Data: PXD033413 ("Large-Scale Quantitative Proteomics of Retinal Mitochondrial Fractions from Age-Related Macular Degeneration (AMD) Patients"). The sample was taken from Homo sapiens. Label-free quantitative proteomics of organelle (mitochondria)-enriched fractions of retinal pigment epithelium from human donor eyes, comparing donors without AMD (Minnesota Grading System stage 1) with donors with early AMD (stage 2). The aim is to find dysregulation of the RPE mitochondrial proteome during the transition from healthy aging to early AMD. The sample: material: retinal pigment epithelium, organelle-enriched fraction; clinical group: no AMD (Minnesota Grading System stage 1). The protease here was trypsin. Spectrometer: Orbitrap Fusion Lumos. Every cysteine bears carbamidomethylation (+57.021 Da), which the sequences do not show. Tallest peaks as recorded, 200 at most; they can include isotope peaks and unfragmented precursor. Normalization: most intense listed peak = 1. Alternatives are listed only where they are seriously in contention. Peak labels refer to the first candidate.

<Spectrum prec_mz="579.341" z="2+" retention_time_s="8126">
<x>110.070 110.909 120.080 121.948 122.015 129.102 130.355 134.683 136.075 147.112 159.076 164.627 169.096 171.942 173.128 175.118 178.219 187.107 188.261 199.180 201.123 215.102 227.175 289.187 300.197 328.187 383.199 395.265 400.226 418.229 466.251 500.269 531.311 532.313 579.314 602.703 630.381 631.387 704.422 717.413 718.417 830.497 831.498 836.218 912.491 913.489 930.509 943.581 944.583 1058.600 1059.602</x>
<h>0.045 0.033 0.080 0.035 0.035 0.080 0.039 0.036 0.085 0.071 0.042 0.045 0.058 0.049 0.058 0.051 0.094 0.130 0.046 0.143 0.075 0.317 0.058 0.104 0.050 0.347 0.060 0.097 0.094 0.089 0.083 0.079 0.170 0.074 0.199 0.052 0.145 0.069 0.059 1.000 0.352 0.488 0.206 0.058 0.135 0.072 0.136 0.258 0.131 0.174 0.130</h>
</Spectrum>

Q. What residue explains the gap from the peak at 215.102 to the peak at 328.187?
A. Delta = 113.085; match: leucine or isoleucine (L/I) (residue mass 113.084).

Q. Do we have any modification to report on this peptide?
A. Yes. Mods: deamidation on N2.

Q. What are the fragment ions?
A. 147.112: y1 +K; 289.187: y3 +AA; 418.229: y4 +E; 531.311: y5 +L; 630.381: y6 +V; 717.413: y7 +S; 830.497: y8 +L; 943.581: y9 +L; 1058.600: y10 +N(+0.98); 215.102: b2 +VN(+0.98); 328.187: b3 +L; 129.102: y1-18; 201.123: y2-17; 187.107: a2; 199.180: LL-28 internal; 227.175: LL internal; 532.313: y5 isotope; 631.387: y6 isotope; 718.417: y7 isotope; 831.498: y8 isotope; 944.583: y9 isotope; 1059.602: y10 isotope

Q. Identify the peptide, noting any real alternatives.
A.
* VN(+0.98)LLSVLEAAK | very high, 99%

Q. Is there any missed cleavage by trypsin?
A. It has none.

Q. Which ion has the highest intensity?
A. m/z 717.413 is due to y7, that is, the last 7 residues (SVLEAAK), charge 1+.

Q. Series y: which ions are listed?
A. y1, y3, y4, y5, y6, y7, y8, y9 and y10.